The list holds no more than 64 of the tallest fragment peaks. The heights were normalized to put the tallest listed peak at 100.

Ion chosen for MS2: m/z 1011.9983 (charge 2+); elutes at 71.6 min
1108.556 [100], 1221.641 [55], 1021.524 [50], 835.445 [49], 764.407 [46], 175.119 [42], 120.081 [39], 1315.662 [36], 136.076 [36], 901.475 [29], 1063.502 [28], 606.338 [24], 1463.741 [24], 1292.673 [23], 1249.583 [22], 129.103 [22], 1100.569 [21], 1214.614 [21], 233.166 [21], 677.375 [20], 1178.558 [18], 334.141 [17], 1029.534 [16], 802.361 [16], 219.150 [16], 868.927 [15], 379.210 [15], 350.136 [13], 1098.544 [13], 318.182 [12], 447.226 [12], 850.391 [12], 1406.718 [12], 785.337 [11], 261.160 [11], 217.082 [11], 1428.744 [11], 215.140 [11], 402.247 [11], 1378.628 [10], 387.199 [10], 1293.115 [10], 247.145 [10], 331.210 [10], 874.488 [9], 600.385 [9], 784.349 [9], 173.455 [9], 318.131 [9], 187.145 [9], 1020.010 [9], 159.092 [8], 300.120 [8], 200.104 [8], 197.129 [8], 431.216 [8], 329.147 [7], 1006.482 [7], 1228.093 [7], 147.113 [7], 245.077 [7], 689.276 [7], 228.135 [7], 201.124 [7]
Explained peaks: y1 +R 175.12; y3 +GF 379.21; y6 +GGL 606.34; y7 +A 677.38; y8 +S 764.41; y9 +A 835.45; y10 +W 1021.52; y11 +S 1108.56; y12 +L 1221.64; y13 +A 1292.67; y14 +N 1406.72; y15 +G 1463.74; b2 +IT 215.14; b4 +DT 431.22; b8 802.36; b2-H2O 197.13; b8-H2O 784.35; b8-NH3 785.34; a2 187.15; internal LS 201.12; internal TD 217.08; internal GGL 228.14; internal TDT-H2O 300.12; internal TDT 318.13; internal LGF 318.18; imm. F 120.08; imm. W 159.09
Candidate sequences:
#1 ITDTEGNALSWASAGGLGFR - confident, 99%
Monoisotopic mass: 2021.9807 Da; Mass error: +0.7 ppm; Explained intensity: 54%; Backbone bonds with an ion: 14 of 19; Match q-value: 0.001; Precursor neutral mass: 2021.982 Da

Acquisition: Sample details: organism: mouse cecal microbiota; treatment: 100% U-13C glucose labelling; medium: deoxygenated M9 medium with 0.3 g/L sodium thioglycolate; setting: anaerobic incubation. Digestion enzyme: trypsin. The instrument in this experiment was Orbitrap Fusion Lumos; ions were fragmented by HCD.